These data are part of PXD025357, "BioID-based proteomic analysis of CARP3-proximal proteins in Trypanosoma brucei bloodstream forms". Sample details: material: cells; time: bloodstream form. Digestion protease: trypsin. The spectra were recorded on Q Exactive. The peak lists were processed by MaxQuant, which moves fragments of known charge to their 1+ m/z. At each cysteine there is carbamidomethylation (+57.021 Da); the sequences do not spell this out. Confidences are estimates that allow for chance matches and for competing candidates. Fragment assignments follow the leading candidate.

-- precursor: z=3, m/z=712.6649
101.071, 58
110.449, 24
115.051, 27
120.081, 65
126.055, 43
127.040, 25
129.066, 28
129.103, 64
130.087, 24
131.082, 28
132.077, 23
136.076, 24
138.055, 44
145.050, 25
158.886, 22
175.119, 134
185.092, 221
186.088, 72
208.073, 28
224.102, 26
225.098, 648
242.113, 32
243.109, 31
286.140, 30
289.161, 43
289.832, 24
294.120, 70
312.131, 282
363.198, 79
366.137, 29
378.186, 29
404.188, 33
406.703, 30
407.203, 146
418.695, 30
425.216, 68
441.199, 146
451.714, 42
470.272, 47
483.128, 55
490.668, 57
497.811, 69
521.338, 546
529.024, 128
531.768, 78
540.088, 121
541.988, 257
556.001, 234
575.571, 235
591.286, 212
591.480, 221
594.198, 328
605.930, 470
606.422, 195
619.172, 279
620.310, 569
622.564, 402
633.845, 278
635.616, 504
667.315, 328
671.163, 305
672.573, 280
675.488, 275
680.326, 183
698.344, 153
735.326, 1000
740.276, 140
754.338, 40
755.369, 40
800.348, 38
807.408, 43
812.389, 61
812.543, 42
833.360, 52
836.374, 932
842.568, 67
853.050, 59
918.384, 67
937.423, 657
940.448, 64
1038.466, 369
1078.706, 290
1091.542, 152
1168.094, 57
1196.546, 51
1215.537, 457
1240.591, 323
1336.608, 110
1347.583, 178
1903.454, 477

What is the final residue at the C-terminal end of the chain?
Arginine, written R.

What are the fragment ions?
175.119 -> y1, 363.198 -> y3, 735.326 -> y7, 836.374 -> y8, 418.695 -> y8++, 937.423 -> y9, 1038.466 -> y10, 1196.546 -> y12, 225.098 -> b2, 312.131 -> b3, 425.216 -> b4, 698.344 -> b7, 755.369 -> b8, 378.186 -> b8++, 812.389 -> b9, 406.703 -> b9++, 940.448 -> b10, 294.120 -> b3-H2O, 407.203 -> b4-H2O, 591.286 -> b13-H2O++, 186.088 -> internal AGG, 243.109 -> internal GGQ, 101.071 -> imm(Q)

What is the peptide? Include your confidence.
SHSITTAGGQGTTTTN[+0.9840]GAETSR
Estimated confidence: near certain

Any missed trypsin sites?
Missed cleavages: none.

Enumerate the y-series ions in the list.
y1, y3, y7, y8, y9, y10 and y12.

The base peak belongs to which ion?
m/z 735.326 = y7; the last 7 residues (NGAETSR), charge 1+.

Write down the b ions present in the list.
b2, b3, b4, b7, b8, b9 and b10.